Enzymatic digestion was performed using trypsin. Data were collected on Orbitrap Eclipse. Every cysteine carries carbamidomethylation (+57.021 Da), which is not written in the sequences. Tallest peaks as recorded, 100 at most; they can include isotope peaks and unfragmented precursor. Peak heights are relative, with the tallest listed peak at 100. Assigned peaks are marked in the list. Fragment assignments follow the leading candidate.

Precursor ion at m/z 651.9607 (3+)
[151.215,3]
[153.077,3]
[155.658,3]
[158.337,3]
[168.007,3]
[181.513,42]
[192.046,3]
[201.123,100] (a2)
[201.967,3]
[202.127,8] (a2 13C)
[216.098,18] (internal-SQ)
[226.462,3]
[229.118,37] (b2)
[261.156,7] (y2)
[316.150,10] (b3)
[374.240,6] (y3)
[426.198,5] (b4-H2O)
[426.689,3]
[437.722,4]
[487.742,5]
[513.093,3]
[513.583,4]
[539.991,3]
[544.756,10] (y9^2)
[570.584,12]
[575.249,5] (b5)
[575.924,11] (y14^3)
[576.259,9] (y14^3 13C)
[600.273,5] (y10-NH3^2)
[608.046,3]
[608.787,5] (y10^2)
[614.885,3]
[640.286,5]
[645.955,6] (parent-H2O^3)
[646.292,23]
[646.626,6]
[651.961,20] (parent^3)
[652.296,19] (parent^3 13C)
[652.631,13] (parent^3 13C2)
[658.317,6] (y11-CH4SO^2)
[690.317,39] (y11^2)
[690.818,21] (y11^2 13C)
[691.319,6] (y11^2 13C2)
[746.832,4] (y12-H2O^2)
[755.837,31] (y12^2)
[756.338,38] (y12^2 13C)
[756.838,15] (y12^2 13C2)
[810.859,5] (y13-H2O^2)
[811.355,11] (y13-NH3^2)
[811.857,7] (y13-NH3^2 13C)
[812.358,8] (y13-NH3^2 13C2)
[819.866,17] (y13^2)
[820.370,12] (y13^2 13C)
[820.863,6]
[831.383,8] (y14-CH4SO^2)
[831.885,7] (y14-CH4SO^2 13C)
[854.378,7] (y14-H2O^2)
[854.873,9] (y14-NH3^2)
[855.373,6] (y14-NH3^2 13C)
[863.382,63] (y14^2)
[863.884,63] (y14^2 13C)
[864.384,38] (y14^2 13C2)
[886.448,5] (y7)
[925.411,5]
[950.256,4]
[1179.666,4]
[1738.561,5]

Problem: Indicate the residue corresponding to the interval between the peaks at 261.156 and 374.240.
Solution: Peak-to-peak difference 113.084; matches leucine or isoleucine (L/I), residue mass 113.084.

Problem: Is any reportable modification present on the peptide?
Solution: Yes, the following: oxidation on M11.

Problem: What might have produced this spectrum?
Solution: DLSQMYQDSHM[Oxidation]LDLNK
Certainty: near certain